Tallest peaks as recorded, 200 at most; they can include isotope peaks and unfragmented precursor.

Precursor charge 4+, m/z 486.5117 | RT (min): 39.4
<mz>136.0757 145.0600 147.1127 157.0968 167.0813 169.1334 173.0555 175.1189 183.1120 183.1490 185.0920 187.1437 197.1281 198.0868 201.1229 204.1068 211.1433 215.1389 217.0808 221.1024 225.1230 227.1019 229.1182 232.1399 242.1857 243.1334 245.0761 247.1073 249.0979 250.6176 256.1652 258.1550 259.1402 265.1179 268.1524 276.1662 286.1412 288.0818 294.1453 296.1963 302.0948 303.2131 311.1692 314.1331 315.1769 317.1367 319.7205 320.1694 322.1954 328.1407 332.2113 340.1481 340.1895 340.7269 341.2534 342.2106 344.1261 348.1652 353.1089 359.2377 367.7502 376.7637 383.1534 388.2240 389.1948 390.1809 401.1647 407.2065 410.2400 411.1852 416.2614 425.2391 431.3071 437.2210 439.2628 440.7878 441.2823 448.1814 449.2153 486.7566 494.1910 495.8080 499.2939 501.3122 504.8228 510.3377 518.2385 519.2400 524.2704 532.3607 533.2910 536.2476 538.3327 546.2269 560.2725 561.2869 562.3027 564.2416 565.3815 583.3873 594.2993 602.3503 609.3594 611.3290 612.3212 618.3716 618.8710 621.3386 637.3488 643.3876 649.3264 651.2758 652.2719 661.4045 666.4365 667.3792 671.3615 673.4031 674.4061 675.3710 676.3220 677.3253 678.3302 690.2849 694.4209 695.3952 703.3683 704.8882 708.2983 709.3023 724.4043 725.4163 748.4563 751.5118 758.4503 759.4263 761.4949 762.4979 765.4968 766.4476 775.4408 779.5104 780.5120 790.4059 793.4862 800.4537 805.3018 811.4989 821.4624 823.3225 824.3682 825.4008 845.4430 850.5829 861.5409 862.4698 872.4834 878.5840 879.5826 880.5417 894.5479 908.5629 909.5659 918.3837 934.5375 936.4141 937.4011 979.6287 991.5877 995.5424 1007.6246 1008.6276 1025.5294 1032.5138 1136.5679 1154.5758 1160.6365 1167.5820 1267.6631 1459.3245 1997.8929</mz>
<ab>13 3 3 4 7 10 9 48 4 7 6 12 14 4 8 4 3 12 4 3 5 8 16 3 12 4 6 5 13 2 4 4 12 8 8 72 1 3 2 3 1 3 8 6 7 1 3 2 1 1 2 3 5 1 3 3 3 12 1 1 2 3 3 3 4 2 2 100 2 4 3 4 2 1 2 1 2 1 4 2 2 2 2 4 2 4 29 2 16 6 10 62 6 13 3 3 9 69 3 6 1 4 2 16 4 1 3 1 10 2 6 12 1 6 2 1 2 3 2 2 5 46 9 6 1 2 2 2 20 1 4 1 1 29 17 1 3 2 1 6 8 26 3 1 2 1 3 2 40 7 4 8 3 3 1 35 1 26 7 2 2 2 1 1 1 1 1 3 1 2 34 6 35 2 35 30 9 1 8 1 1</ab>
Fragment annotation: 175.1189 is y1 +R | 276.1662 is y2 +T | 407.2065 is y3 +M | 204.1068 is y3++ | 536.2476 is y4 +E | 651.2758 is y5 +D | 708.2983 is y6 +G | 823.3225 is y7 +D | 936.4141 is y8 +L | 242.1857 is b2 +IK | 341.2534 is b3 +V | 583.3873 is b5 +KN | 340.7269 is b6++ +P | 779.5104 is b7 +V | 878.5840 is b8 +V | 1007.6246 is b9 +E | 618.3716 is b11++ +LD | 258.1550 is y2-H2O | 259.1402 is y2-NH3 | 389.1948 is y3-H2O | 390.1809 is y3-NH3 | 518.2385 is y4-H2O | 317.1367 is y5-H2O++ | 690.2849 is y6-H2O | 565.3815 is b5-H2O | 332.2113 is b6-NH3++ | 761.4949 is b7-H2O | 609.3594 is b11-H2O++ | 695.3952 is b13-H2O++ | 850.5829 is a8 | 979.6287 is a9 | 286.1412 is internal LDG | 288.0818 is internal DGD | 296.1963 is internal PVV | 311.1692 is internal NPV | 342.2106 is internal VKN | 401.1647 is internal LDGD | 410.2400 is internal NPVV | 425.2391 is internal PVVE | 439.2628 is internal VKNP | 519.2400 is y4-H2O isotope | 709.3023 is y6 isotope | 762.4979 is b7-H2O isotope | 780.5120 is b7 isotope | 879.5826 is b8 isotope | 1008.6276 is b9 isotope
Interpretation: IKVKNPVVELDGDEMTR (confidence 99%)
Theoretical neutral mass: 1942.0194 Da
Precursor mass error: -0.9 ppm
Cleavages seen: 14 of 16
Protein: Isocitrate dehydrogenase [NADP] (SMACR_06282, A0A8S8ZWI8)
Order not fixed by the main ion series: I1-K2, K4-N5

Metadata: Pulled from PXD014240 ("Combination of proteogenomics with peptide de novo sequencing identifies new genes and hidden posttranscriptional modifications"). organism=Sordaria macrospora. Experimental condition: strain: R19027 (wild type); genotype: wild type; genome: PRJNA391581; material: mycelium; time: 7 days; medium: BMM liquid medium; method: trypsin digestion, pH 8. Protein cleavage by trypsin.